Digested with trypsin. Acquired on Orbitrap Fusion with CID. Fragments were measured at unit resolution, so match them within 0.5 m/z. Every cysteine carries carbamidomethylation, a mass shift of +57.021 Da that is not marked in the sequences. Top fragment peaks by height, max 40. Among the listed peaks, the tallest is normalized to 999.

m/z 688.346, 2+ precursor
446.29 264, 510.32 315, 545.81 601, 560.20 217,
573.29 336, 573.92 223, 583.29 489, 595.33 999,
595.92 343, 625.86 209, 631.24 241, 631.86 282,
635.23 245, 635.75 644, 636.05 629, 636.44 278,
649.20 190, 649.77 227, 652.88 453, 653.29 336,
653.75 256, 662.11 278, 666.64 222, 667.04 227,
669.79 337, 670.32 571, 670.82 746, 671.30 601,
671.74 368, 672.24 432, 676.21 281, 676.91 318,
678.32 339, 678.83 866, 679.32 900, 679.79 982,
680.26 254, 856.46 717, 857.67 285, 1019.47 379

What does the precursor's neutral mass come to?
First m/z − 1.00728, then × 2: 1374.677 Da.

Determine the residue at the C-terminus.
Arginine, symbol R.

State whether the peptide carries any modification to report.
No.

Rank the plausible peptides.
ADVAYCIHALSR
Match confidence: confident
Could also be: none in contention

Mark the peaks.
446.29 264 y4, 510.32 315 y8 2+, 545.81 601 y9 2+, 560.20 217 n/a,
573.29 336 n/a, 573.92 223 n/a, 583.29 489 y5, 595.33 999 y10 2+,
595.92 343 n/a, 625.86 209 n/a, 631.24 241 n/a, 631.86 282 n/a,
635.23 245 n/a, 635.75 644 n/a, 636.05 629 n/a, 636.44 278 n/a,
649.20 190 n/a, 649.77 227 n/a, 652.88 453 y11 2+, 653.29 336 n/a,
653.75 256 n/a, 662.11 278 b6-H2O, 666.64 222 n/a, 667.04 227 n/a,
669.79 337 n/a, 670.32 571 n/a, 670.82 746 n/a, 671.30 601 n/a,
671.74 368 n/a, 672.24 432 n/a, 676.21 281 n/a, 676.91 318 n/a,
678.32 339 n/a, 678.83 866 n/a, 679.32 900 parent-H2O 2+, 679.79 982 n/a,
680.26 254 n/a, 856.46 717 y7, 857.67 285 n/a, 1019.47 379 y8

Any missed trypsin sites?
There are none.

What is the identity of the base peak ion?
The peak at m/z 595.33 comes from y10 2+, that is, the last 10 residues (VAYCIHALSR), charge 2+.